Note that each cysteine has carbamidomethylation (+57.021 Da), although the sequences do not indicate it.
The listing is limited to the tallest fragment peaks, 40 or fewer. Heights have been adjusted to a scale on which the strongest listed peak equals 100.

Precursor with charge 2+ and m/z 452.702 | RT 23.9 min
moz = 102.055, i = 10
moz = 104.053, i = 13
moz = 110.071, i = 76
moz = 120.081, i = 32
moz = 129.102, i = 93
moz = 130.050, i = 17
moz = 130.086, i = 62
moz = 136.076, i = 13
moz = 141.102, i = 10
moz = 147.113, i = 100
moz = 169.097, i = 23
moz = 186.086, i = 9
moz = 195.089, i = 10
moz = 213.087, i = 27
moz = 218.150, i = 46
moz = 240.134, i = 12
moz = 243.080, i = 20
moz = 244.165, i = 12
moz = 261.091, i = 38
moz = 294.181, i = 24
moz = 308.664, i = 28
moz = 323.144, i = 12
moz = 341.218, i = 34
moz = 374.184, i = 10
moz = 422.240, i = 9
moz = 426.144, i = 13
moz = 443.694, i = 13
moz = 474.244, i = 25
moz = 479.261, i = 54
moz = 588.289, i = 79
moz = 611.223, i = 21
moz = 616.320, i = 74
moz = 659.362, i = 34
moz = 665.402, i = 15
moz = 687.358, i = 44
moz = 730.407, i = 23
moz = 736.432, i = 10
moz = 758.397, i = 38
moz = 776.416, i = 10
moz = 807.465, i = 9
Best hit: [+42.0106]-DMHGQFK
Estimated probability: 99%
Lower-ranked matches: none
Chemical formula: C39H57N11O12S
Calculated mass: 903.3909 Da
Matched intensity: 60%
Bonds covered: 6 of 6
Taxon: Homo sapiens
Order not fixed by the main ion series: none
Peak annotations: 147.113 -> y1; 129.102 -> y1-H2O; 110.071 -> H immonium; 616.320 -> y5; 130.086 -> y1-NH3; 479.261 -> y4; 261.091 -> a2; 120.081 -> F immonium; 308.664 -> y5 2+; 294.181 -> y2; 611.223 -> b5; 130.050 -> a1; 443.694 -> precursor-H2O 2+; 426.144 -> b3; 104.053 -> M immonium; 240.134 -> y4 2+; 323.144 -> internal HGQ; 374.184 -> y6 2+; 195.089 -> internal HG; 422.240 -> y3; 186.086 -> internal GQ

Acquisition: Sample species: Homo sapiens. The peptides result from digestion with trypsin. Frag. method: HCD.